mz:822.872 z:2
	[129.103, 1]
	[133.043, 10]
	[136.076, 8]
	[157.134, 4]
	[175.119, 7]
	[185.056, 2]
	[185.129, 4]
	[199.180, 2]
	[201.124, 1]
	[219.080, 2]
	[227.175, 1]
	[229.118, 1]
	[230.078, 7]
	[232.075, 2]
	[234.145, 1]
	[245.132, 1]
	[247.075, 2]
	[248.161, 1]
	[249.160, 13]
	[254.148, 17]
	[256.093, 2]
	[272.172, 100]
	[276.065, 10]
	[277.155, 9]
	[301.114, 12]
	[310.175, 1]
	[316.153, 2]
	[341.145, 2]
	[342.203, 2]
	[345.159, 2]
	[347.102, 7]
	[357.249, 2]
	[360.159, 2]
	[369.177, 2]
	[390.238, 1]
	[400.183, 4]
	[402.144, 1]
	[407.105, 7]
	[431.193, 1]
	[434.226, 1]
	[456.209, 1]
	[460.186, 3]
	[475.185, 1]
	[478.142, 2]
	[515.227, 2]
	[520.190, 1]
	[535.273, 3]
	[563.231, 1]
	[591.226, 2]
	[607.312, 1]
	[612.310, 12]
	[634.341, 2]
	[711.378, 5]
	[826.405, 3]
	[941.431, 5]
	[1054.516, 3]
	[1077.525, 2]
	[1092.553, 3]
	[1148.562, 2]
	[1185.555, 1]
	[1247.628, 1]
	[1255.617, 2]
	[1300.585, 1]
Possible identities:
#1 IAC(cam)DMLDDVPAGDPR [0.99]
Bond coverage: 10 of 14 | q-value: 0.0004
Fragment matches: imm. C(cam) 133.04 | a2 157.13 | y1 175.12 | b2 185.13 | LD-28 internal 201.12 | DM-28 internal 219.08 | LD internal 229.12 | AC(cam) internal 232.08 | ML internal 245.13 | DM internal 247.08 | y2 272.17 | C(cam)D internal 276.07 | PAGD internal 341.15 | b3 345.16 | AC(cam)D internal 347.10 | DML internal 360.16 | C(cam)DM internal 407.11 | b4 460.19 | DMLD internal 475.19 | AC(cam)DM internal 478.14 | C(cam)DML internal 520.19 | a5 563.23 | b5 591.23 | y6 612.31 | y7 711.38 | y8 826.41 | y9 941.43 | y10 1054.52 | y11 1185.56 | y12 1300.59

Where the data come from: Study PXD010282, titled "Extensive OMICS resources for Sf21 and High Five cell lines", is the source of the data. Species listed for the study: Spodoptera frugiperda and Trichoplusia ni. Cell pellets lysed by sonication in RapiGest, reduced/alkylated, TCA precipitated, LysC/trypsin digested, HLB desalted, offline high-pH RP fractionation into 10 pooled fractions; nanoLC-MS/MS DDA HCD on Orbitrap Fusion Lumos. Conditions of this sample: strain: Sf21; material: cells; extract: tryptic peptides, high pH reversed-phase prefractionated; method: MaxQuant Andromeda peak list, HCD FTMS. The digestion used trypsin. These are deconvoluted peaks, so an ion of higher charge, the precursor included, can appear at its 1+ m/z.